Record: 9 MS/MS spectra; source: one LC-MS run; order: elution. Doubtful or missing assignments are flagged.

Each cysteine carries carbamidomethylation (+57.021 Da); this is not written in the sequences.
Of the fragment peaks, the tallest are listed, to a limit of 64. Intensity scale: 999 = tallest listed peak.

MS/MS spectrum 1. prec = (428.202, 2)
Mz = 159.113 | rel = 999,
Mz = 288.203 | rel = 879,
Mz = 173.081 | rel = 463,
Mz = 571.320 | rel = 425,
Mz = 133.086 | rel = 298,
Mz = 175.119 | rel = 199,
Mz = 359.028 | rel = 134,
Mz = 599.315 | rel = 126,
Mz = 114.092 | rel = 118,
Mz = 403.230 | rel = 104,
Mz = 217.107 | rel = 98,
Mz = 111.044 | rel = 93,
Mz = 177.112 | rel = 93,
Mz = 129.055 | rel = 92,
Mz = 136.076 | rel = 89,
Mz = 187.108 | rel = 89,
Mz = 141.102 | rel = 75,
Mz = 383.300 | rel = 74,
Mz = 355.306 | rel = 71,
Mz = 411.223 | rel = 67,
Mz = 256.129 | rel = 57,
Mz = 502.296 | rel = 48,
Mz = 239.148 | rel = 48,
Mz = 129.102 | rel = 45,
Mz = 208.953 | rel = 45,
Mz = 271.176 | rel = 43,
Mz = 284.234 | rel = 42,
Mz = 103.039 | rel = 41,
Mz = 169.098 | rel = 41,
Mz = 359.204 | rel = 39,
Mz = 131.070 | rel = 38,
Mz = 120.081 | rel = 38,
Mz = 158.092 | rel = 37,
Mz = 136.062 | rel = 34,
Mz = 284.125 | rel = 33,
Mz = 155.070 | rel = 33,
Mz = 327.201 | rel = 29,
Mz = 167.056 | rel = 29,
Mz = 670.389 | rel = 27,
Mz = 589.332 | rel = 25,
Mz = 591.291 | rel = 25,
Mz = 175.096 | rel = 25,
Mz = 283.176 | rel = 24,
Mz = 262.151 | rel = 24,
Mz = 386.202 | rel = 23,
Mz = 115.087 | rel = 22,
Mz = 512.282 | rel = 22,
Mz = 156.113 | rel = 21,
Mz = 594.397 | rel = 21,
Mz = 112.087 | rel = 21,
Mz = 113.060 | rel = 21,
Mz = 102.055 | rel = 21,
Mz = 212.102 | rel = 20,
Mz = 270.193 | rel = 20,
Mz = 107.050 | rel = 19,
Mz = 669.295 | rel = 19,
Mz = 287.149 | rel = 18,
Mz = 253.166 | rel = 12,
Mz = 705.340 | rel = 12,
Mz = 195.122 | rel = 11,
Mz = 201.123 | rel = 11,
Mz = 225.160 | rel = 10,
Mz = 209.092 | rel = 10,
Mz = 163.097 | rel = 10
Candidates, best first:
- SVS[Phospho]VDIR | near certain
Chemical formula: C32H59N10O15P; Calculated monoisotopic mass: 854.3899 Da; Explained intensity: 52%; Protein match: Ankyrin repeat domain-containing protein 11 (ANKRD11, Q6UB99); Residues: 1790-1796
Matched peaks: 175.119 y1 | 288.203 y2 | 403.230 y3 | 502.296 y4 | 669.295 y5 | 187.108 b2 | 158.092 y1-NH3 | 270.193 y2-H2O | 271.176 y2-NH3 | 386.202 y3-NH3 | 571.320 y5-H3PO4 | 670.389 y6-H3PO4 | 169.098 b2-H2O | 256.129 b3-H3PO4 | 159.113 a2 | 112.087 imm(R-NH3)

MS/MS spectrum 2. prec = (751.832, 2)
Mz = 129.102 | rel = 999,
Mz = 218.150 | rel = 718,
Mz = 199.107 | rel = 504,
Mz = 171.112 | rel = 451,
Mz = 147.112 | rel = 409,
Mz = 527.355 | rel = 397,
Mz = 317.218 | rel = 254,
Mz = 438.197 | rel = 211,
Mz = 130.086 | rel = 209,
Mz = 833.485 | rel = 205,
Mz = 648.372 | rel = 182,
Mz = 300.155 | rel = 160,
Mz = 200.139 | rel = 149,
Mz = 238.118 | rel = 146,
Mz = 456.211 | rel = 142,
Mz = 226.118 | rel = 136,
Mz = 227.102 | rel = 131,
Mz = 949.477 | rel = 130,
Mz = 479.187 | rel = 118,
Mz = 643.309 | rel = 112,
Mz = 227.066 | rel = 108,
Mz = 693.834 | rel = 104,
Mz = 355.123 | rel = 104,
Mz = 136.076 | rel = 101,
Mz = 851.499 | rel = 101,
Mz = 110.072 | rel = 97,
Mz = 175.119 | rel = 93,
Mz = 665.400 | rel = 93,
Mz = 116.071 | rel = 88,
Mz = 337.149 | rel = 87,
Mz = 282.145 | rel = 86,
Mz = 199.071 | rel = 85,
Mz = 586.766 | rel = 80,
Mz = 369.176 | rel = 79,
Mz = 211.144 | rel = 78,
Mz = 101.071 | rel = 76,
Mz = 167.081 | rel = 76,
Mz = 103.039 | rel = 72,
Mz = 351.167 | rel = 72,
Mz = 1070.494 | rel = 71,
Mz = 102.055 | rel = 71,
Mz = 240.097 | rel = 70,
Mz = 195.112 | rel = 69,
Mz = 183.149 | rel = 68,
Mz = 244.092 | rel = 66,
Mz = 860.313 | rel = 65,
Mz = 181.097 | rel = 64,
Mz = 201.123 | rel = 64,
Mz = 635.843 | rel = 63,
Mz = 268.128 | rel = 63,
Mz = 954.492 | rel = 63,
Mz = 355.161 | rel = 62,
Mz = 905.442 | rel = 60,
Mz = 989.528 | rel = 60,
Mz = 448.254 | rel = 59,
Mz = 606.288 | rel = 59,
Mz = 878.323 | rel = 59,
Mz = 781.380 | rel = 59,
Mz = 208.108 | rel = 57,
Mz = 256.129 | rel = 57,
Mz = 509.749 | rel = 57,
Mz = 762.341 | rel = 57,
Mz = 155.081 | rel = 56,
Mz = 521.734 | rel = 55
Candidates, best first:
- TPTSS[Phospho]PASS[Phospho]PLVAK | toss-up
- TPTSS[Phospho]PAS[Phospho]SPLVAK | long shot
- TPTS[Phospho]SPASS[Phospho]PLVAK | long shot
Localization is not certain.
Protein match: Ribosomal RNA processing protein 1 homolog B (RRP1B, Q14684); Residues: 728-741
Matched peaks (best match): 147.112 y1 | 218.150 y2 | 317.218 y3 | 527.355 y5 | 781.380 y7 | 949.477 y9 | 199.107 b2 | 300.155 b3 | 129.102 y1-H2O | 130.086 y1-NH3 | 200.139 y2-H2O | 201.123 y2-NH3 | 851.499 y9-H3PO4 | 509.749 y10-H3PO4^2 | 181.097 b2-H2O | 282.145 b3-H2O | 369.176 b4-H2O | 456.211 b5-H3PO4 | 878.323 b9-H3PO4 | 171.112 a2 | 183.149 internal PL-CO | 211.144 internal PL | 238.118 internal PAS-H2O | 256.129 internal PAS

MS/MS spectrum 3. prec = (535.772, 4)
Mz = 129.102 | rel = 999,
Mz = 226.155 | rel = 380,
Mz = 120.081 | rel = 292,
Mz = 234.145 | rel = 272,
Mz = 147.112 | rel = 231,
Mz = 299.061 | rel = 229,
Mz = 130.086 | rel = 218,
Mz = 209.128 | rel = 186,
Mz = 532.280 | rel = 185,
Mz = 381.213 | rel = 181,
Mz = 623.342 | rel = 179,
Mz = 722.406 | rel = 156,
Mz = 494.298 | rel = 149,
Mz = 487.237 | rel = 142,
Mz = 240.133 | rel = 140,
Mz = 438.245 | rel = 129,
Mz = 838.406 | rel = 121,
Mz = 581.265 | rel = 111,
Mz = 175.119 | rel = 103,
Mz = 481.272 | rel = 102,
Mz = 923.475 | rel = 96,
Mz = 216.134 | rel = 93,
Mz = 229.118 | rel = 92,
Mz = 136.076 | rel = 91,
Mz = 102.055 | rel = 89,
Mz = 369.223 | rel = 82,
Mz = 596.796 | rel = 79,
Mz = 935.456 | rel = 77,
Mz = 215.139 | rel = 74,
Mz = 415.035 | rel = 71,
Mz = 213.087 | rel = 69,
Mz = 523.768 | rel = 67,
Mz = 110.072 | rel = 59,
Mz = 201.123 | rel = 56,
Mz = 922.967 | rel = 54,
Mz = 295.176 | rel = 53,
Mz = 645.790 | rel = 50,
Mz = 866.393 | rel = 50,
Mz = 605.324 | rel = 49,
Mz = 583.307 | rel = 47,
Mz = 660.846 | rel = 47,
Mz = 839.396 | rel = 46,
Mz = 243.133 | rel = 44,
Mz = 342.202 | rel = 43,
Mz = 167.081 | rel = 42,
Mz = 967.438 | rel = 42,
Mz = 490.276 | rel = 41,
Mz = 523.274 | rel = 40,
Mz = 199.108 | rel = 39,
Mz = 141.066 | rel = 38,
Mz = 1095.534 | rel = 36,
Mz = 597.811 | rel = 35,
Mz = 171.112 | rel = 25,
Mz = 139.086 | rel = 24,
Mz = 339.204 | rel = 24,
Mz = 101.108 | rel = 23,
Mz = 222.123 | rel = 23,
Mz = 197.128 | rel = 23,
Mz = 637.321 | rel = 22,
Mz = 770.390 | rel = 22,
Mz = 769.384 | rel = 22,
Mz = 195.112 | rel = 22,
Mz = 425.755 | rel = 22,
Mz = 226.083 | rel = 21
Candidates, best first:
- KPS[Phospho]ASERLPDEKVELFSK | likely
- KPSAS[Phospho]ERLPDEKVELFSK | long shot
Localization is not certain.
Protein match: Pericentriolar material 1 protein (PCM1, Q15154); Residues: 382-399
Matched peaks (best match): 147.112 y1 | 234.145 y2 | 381.213 y3 | 494.298 y4 | 623.342 y5 | 722.406 y6 | 425.755 y7^2 | 490.276 y8^2 | 583.307 y15^3 | 226.155 b2 | 581.265 b10^2 | 645.790 b11^2 | 129.102 y1-H2O | 130.086 y1-NH3 | 216.134 y2-H2O | 605.324 y5-H2O | 481.272 y8-H2O^2 | 209.128 b2-NH3 | 295.176 b3-H3PO4 | 532.280 b10-H3PO4^2 | 596.796 b11-H3PO4^2 | 660.846 b12-H3PO4^2 | 101.108 a1 | 201.123 internal VE-CO | 213.087 internal PD | 215.139 internal EL-CO | 229.118 internal VE | 243.133 internal EL | 342.202 internal VEL | 102.055 imm(E) | 120.081 imm(F)

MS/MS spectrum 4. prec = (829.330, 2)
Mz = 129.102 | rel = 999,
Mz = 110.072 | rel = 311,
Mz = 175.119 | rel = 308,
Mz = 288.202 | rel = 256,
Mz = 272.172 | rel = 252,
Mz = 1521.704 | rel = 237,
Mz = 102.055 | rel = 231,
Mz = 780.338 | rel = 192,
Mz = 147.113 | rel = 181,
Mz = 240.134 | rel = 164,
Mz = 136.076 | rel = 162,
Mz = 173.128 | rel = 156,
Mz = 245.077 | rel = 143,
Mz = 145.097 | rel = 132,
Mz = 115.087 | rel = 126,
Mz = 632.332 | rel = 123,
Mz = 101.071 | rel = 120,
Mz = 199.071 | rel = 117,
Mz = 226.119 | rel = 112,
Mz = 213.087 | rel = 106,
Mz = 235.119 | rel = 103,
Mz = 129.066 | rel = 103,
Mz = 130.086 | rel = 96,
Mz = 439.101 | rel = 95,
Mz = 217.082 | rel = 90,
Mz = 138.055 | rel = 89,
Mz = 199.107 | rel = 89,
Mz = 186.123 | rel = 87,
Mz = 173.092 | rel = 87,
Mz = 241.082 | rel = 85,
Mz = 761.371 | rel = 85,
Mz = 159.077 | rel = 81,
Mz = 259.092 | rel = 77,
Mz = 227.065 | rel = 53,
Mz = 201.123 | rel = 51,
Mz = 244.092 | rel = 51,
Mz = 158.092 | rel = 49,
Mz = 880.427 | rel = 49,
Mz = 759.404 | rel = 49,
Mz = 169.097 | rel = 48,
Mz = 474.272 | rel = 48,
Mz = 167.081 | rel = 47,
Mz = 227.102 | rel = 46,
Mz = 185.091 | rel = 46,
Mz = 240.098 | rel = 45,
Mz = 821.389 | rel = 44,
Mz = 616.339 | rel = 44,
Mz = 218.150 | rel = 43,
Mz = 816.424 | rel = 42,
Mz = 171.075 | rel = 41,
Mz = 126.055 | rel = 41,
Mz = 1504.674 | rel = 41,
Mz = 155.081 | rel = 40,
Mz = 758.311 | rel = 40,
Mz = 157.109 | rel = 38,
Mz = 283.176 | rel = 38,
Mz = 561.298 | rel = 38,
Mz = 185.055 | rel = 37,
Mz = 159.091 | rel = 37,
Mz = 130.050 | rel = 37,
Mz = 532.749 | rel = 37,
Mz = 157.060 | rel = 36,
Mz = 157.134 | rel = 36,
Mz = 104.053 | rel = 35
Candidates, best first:
- ESES[Phospho]EEAEAGAAELR | very likely
- ES[Phospho]ESEEAEAGAAELR | long shot
Localization is not certain.
Chemical formula: C62H101N18O33P; Calculated monoisotopic mass: 1656.6516 Da; Explained intensity: 20%; Protein match: Zinc finger protein 579 (ZNF579, Q8NAF0); Residues: 193-207
Matched peaks (best match): 175.119 y1 | 288.202 y2 | 616.339 y6 | 816.424 y8 | 217.082 b2 | 157.109 y1-H2O | 158.092 y1-NH3 | 199.071 b2-H2O | 102.055 a1 | 780.338 parent-H3PO4^2

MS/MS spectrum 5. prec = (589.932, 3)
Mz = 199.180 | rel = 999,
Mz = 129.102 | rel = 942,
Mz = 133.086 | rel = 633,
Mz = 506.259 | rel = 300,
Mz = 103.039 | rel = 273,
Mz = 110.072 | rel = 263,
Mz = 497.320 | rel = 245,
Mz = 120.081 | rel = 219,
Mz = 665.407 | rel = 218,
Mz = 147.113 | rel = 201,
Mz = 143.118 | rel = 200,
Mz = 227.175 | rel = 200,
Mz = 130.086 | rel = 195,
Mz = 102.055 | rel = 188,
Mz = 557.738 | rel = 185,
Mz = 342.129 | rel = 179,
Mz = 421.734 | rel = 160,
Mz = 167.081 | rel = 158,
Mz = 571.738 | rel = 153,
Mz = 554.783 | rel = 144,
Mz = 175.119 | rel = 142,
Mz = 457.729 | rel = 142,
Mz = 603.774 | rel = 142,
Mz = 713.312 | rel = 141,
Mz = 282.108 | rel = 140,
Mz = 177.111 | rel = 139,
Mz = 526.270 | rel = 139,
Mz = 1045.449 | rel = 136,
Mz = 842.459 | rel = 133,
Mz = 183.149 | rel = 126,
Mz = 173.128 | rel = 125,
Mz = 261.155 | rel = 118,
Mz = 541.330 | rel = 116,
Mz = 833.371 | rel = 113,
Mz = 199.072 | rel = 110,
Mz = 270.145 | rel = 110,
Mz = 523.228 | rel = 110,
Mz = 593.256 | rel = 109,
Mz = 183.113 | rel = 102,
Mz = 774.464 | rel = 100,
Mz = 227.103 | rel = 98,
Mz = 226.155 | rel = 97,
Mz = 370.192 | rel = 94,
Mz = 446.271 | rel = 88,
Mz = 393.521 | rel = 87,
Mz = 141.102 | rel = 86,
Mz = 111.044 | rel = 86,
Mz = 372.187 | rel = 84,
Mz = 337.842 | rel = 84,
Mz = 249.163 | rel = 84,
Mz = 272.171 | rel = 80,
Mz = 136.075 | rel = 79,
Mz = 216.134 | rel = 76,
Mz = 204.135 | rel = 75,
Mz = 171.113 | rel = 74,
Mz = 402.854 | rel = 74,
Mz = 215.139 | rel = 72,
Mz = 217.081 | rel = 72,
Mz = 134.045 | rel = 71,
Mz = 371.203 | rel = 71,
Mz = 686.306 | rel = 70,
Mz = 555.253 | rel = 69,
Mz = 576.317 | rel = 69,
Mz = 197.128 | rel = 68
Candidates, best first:
- LIESLS[Phospho]PDFCHQNK | near certain
Chemical formula: C73H115N20O27PS; Calculated monoisotopic mass: 1766.7699 Da; Explained intensity: 40%; Protein match: WD repeat and coiled-coil-containing protein (WDCP, Q9H6R7); Residues: 463-476
Matched peaks: 147.113 y1 | 261.155 y2 | 526.270 y4 | 686.306 y5 | 833.371 y6 | 1045.449 y8 | 523.228 y8^2 | 227.175 b2 | 129.102 y1-H2O | 130.086 y1-NH3 | 371.203 y3-H2O | 372.187 y3-NH3 | 557.738 y9-H3PO4^2 | 199.180 a2 | 102.055 imm(E) | 110.072 imm(H) | 120.081 imm(F)

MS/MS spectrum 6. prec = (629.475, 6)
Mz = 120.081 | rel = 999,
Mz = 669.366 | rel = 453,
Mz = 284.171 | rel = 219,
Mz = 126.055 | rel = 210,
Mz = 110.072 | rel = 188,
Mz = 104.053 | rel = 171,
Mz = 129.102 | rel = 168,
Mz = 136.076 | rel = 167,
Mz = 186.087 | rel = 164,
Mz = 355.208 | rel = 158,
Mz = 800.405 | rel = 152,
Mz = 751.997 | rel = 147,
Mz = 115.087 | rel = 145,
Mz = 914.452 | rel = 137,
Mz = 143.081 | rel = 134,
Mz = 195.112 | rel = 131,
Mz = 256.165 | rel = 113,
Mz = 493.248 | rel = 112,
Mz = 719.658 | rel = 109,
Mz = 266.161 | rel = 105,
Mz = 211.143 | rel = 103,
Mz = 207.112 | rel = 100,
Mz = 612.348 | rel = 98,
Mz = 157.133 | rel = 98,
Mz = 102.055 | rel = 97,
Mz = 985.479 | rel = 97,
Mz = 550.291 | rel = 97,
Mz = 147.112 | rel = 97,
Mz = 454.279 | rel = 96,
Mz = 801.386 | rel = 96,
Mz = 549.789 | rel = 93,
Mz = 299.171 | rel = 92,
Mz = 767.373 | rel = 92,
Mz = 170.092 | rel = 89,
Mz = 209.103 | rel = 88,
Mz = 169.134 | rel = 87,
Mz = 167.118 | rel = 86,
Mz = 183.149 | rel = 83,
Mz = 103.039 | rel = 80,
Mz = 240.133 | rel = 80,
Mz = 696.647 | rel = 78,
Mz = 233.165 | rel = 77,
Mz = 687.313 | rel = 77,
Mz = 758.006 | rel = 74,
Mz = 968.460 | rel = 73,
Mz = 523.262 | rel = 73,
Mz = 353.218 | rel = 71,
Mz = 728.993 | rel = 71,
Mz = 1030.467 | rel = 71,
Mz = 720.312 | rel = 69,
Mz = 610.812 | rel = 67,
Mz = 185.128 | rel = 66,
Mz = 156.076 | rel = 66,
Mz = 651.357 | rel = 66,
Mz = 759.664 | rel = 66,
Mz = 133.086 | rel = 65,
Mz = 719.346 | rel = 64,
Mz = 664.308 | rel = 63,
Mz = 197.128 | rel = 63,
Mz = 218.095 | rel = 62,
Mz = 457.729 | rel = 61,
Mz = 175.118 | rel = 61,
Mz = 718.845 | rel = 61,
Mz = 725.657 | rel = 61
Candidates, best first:
- AAIPPPVYEEQDRPRS[Phospho]PTGPSNSFLANMGGTVAHK | likely
- AAIPPPVYEEQDRPRSPT[Phospho]GPSNSFLANMGGTVAHK | long shot
- AAIPPPVYEEQDRPRSPTGPS[Phospho]NSFLANMGGTVAHK | long shot
- AAIPPPVYEEQDRPRSPTGPSNS[Phospho]FLANMGGTVAHK | long shot
Localization is not certain.
Protein match: Splicing factor 45 (RBM17, Q96I25); Residues: 207-241
Matched peaks (best match): 147.112 y1 | 284.171 y2 | 355.208 y3 | 454.279 y4 | 612.348 y6 | 669.366 y7 | 800.405 y8 | 914.452 y9 | 457.729 y9^2 | 985.479 y10 | 493.248 y10^2 | 549.789 y11^2 | 767.373 y15^2 | 143.081 b2 | 256.165 b3 | 353.218 b4 | 129.102 y1-H2O | 266.161 y2-H2O | 651.357 y7-H2O | 968.460 y10-NH3 | 115.087 a2 | 157.133 internal AI-CO | 167.118 internal PP-CO | 169.134 internal PV-CO | 183.149 internal IP-CO | 185.128 internal AI | 186.087 internal AN | 195.112 internal PP | 197.128 internal PV | 209.103 internal AH | 211.143 internal IP | 299.171 internal LAN | 102.055 imm(E) | 104.053 imm(M) | 110.072 imm(H) | 120.081 imm(F) | 136.076 imm(Y) | 550.291 y11^2 isotope

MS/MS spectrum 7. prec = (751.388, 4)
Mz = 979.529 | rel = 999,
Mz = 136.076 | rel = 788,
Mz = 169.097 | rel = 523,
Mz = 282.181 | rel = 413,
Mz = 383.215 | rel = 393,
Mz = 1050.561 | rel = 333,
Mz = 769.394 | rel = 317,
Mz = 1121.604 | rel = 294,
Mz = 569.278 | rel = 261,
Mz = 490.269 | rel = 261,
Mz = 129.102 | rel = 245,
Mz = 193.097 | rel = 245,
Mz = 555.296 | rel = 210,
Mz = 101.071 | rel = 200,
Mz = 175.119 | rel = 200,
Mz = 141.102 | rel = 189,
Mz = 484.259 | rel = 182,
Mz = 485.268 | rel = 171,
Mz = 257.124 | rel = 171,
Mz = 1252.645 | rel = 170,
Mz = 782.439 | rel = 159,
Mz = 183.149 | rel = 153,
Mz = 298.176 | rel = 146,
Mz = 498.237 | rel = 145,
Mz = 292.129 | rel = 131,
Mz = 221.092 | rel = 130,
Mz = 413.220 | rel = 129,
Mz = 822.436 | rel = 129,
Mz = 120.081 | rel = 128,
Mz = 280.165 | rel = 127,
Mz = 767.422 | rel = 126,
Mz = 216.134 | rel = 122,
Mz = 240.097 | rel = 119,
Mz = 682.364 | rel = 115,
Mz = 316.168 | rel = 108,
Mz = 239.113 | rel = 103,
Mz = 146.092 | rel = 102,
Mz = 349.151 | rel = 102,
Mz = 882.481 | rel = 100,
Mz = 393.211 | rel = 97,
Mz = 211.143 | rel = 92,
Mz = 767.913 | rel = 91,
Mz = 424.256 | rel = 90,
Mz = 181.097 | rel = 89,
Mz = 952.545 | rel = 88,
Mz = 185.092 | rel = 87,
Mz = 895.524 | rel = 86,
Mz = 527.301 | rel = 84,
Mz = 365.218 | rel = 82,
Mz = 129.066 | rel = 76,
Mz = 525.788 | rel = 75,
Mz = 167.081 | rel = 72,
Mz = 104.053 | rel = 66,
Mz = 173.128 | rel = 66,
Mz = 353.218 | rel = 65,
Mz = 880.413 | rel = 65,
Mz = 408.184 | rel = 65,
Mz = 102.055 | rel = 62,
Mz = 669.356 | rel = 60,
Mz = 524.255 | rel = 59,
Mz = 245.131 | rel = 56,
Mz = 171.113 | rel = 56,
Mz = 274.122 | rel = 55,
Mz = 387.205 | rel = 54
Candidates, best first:
- SKSLS[Phospho]PSLLGYQQPALMAAPLSLADAHR | likely
- SKS[Phospho]LSPSLLGYQQPALMAAPLSLADAHR | long shot
Localization is not certain.
Protein match: Nuclear factor of activated T-cells, cytoplasmic 2 (NFATC2, Q13469); Residues: 755-782
Matched peaks (best match): 175.119 y1 | 383.215 y3 | 498.237 y4 | 569.278 y5 | 682.364 y6 | 769.394 y7 | 882.481 y8 | 979.529 y9 | 490.269 y9^2 | 1050.561 y10 | 525.788 y10^2 | 1121.604 y11 | 1252.645 y12 | 216.134 b2 | 292.129 b5^2 | 880.413 b8 | 822.436 y16-H2O^2 | 485.268 b5-H3PO4 | 669.356 b7-H3PO4 | 782.439 b8-H3PO4 | 895.524 b9-H3PO4 | 952.545 b10-H3PO4 | 141.102 internal PA-CO | 167.081 internal PS-H2O | 169.097 internal PA | 171.113 internal LG | 183.149 internal PL-CO | 185.092 internal PS | 193.097 internal GY-CO | 211.143 internal PL | 221.092 internal GY | 245.131 internal LM | 257.124 internal QQ | 274.122 internal MAA | 280.165 internal PSL-H2O | 282.181 internal PAL | 298.176 internal PSL | 316.168 internal ALM | 349.151 internal GYQ | 353.218 internal AAPL | 387.205 internal ALMA | 413.220 internal PALM | 484.259 internal PALMA | 555.296 internal PALMAA | 101.071 imm(Q) | 104.053 imm(M) | 136.076 imm(Y)

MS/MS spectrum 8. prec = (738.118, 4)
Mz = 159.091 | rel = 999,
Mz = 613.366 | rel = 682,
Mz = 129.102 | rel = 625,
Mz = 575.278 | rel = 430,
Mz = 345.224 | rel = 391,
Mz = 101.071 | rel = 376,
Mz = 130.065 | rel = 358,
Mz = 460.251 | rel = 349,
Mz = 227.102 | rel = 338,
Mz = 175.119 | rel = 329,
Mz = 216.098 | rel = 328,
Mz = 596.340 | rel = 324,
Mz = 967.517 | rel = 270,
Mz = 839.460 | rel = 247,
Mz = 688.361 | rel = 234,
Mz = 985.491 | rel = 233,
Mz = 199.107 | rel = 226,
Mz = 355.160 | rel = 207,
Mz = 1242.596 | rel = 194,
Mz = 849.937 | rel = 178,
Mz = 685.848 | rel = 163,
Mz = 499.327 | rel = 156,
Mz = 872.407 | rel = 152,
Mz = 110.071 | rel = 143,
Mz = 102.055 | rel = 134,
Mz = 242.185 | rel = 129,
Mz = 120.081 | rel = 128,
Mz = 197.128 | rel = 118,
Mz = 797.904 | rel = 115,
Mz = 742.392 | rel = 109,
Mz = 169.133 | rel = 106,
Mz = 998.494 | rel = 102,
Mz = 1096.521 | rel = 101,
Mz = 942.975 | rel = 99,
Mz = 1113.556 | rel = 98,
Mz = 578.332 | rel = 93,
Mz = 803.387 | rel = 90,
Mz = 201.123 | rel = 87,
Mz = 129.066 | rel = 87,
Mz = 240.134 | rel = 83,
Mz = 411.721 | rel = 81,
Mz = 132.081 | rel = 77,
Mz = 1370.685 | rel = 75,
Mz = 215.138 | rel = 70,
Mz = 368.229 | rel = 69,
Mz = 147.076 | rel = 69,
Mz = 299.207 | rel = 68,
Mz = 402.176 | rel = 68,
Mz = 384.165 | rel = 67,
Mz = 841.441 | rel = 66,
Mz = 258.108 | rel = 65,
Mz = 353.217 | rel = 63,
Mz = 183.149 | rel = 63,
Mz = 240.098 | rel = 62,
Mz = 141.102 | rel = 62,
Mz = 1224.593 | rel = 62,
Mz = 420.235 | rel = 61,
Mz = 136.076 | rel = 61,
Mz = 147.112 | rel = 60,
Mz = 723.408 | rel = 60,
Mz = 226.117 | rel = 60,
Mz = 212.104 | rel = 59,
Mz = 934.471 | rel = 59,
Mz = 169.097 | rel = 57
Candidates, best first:
- KGISLNPEQWSQLKEQIS[Phospho]DIDDAVR | near certain
Chemical formula: C124H202N35O46P; Calculated monoisotopic mass: 2948.4281 Da; Explained intensity: 75%; Protein match: Activated RNA polymerase II transcriptional coactivator p15 (SUB1, P53999); Residues: 101-125
Matched peaks: 175.119 y1 | 345.224 y3 | 460.251 y4 | 575.278 y5 | 688.361 y6 | 803.387 y7 | 299.207 b3 | 499.327 b5 | 613.366 b6 | 839.460 b8 | 420.235 b8^2 | 967.517 b9 | 872.407 y8-H3PO4 | 985.491 y9-H3PO4 | 1113.556 y10-H3PO4 | 1242.596 y11-H3PO4 | 1370.685 y12-H3PO4 | 685.848 y12-H3PO4^2 | 742.392 y13-H3PO4^2 | 849.937 y15-H3PO4^2 | 942.975 y16-H3PO4^2 | 169.097 b2-NH3 | 141.102 b3-H2O^2 | 368.229 b4-H2O | 596.340 b6-NH3 | 411.721 b8-NH3^2 | 199.107 internal PE-CO | 201.123 internal IS | 212.104 internal NP | 216.098 internal SQ | 227.102 internal PE | 240.098 internal EQ-H2O | 242.185 internal LK | 258.108 internal EQ | 355.160 internal PEQ | 384.165 internal QWS-H2O | 402.176 internal QWS | 101.071 imm(Q) | 102.055 imm(E) | 159.091 imm(W)

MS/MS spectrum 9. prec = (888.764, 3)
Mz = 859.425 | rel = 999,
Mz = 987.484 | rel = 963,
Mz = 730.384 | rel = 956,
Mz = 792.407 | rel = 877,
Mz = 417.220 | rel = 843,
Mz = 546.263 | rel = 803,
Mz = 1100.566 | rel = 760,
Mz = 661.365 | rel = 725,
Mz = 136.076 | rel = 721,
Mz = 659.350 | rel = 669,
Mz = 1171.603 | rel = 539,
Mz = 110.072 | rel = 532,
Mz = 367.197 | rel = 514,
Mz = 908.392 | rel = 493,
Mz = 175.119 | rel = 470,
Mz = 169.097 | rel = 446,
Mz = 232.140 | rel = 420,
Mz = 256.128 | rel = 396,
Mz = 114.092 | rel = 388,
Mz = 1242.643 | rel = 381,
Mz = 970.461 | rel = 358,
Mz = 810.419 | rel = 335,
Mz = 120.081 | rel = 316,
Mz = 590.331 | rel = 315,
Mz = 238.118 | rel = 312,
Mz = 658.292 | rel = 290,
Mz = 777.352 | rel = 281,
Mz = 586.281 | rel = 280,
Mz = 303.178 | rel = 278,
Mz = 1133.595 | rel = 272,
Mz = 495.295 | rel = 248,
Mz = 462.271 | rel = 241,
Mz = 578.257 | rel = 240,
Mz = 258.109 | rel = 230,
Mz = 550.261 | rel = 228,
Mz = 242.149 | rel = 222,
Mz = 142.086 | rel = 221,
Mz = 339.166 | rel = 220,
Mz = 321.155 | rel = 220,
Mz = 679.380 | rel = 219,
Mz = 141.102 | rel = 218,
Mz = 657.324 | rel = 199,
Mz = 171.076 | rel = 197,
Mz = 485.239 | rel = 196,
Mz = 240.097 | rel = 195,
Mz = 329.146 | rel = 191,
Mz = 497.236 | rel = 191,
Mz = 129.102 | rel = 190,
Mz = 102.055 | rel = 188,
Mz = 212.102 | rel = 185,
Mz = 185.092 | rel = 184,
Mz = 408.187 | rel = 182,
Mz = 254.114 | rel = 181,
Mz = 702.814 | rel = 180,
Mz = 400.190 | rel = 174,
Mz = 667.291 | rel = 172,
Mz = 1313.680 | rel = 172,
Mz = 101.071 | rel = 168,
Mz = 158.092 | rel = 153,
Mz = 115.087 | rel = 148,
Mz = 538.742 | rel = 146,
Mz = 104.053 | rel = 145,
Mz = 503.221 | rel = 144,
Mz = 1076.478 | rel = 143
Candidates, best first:
- PSS[Phospho]LLGAAMPASTSAAALQEALENAGR | very likely
- PS[Phospho]SLLGAAMPASTSAAALQEALENAGR | long shot
Localization is not certain.
Chemical formula: C108H183N32O42PS; Calculated monoisotopic mass: 2663.2626 Da; Explained intensity: 65%; Protein match: Nuclear pore complex protein Nup155 (NUP155, O75694); Residues: 2-28
Matched peaks (best match): 175.119 y1 | 232.140 y2 | 303.178 y3 | 417.220 y4 | 546.263 y5 | 659.350 y6 | 730.384 y7 | 859.425 y8 | 987.484 y9 | 1100.566 y10 | 1171.603 y11 | 1242.643 y12 | 1313.680 y13 | 185.092 b2 | 578.257 b5 | 777.352 b8 | 908.392 b9 | 1076.478 b11 | 158.092 y1-NH3 | 400.190 y4-NH3 | 970.461 y9-NH3 | 485.239 y9-H2O^2 | 254.114 b3-H3PO4 | 367.197 b4-H3PO4 | 679.380 b8-H3PO4 | 810.419 b9-H3PO4 | 550.261 a5 | 141.102 internal PA-CO | 169.097 internal PA | 238.118 internal PAS-H2O | 240.097 internal QE-H2O | 242.149 internal LQ | 256.128 internal PAS | 258.109 internal QE | 329.146 internal QEA | 101.071 imm(Q) | 102.055 imm(E) | 104.053 imm(M)

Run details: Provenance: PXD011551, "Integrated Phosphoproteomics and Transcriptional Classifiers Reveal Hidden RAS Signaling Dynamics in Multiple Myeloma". Organism of origin: Homo sapiens. Recorded for this sample: health: multiple myeloma; strain: AMO-1; extract: phosphopeptide enrichment (Fe3+-IMAC). Enzyme used for proteolysis: trypsin. The mass spectrometer used was Q Exactive Plus, with HCD as the fragmentation method.